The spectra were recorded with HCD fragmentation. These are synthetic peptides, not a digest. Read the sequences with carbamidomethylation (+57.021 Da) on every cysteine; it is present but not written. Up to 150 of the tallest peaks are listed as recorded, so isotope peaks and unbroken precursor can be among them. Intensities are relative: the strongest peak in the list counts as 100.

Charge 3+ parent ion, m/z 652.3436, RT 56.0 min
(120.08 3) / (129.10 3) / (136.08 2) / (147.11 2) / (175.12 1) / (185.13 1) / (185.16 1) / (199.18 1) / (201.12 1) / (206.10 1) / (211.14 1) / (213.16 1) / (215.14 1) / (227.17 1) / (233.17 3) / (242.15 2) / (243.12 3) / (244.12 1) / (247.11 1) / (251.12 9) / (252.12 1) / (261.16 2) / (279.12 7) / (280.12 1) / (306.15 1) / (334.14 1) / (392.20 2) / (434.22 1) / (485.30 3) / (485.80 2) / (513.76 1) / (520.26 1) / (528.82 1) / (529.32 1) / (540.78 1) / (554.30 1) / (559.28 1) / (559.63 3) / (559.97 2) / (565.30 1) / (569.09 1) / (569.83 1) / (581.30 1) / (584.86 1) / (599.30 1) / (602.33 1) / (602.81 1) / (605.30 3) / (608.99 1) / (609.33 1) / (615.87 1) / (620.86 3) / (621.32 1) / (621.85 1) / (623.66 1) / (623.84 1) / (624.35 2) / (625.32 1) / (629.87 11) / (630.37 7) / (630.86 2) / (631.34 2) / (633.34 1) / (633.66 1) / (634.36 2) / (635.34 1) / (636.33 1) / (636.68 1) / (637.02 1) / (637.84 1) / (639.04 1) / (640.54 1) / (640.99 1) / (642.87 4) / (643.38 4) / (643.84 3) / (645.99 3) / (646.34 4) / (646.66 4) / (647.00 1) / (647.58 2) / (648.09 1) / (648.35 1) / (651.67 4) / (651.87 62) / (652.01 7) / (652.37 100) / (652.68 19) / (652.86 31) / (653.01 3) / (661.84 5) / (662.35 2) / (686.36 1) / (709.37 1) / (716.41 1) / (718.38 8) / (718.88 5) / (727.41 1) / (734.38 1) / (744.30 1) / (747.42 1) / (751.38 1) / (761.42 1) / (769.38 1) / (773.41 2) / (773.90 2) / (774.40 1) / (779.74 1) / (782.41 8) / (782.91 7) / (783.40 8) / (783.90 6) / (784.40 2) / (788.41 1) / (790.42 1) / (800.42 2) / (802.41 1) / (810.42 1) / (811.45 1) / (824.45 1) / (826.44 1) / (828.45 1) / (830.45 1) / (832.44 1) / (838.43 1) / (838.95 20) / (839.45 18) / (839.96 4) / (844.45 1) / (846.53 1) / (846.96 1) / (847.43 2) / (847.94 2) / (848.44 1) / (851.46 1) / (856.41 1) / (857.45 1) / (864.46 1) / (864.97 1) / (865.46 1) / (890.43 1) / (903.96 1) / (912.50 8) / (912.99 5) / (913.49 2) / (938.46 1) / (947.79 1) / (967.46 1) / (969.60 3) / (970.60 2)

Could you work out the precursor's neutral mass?
Subtract 1.00728 from the m/z and multiply the result by 3: 1954.009 Da.

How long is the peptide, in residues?
15 residues long.

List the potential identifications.
MFLQLLEIEEGWKYR (very strong)

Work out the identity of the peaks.
120.08: F immonium | 136.08: Y immonium | 175.12: y1 | 199.18: internal-LL-CO | 227.17: internal-LL | 233.17: internal-FL-CO | 242.15: internal-LQ | 251.12: a2 | 252.12: a2 M+1 | 261.16: internal-FL | 279.12: b2 | 280.12: b2 M+1 | 392.20: b3 | 520.26: b4 | 540.78: y8^2+ | 605.30: y9^2+ | 633.34: b5 | 635.34: y4-NH3 | 646.34: precursor-H2O^3+ | 646.66: precursor-NH3^3+ | 647.00: precursor-NH3^3+ M+1 | 661.84: y10^2+ | 662.35: y10^2+ M+1 | 709.37: y5 | 718.38: y11^2+ | 718.88: y11^2+ M+1 | 773.41: y12-H2O^2+ | 773.90: y12-NH3^2+ | 774.40: y12-NH3^2+ M+1 | 782.41: y12^2+ | 782.91: y12^2+ M+1 | 800.42: b13-H2O^2+ | 830.45: y13-NH3^2+ | 838.43: y6 | 838.95: y13^2+ | 839.45: y13^2+ M+1 | 839.96: y13^2+ M+2 | 857.45: b7-H2O | 912.50: y14^2+ | 912.99: y14^2+ M+1 | 913.49: y14^2+ M+2 | 967.46: y7

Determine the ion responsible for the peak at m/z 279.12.
Assignment for m/z 279.12: b2, i.e. the first 2 residues (MF), charge 1+.

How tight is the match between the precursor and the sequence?
Compared with the calculated m/z (652.3414), the error amounts to +3.4 ppm.

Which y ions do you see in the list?
y1, y5, y6, y7, y8, y9, y10, y11, y12, y13 and y14.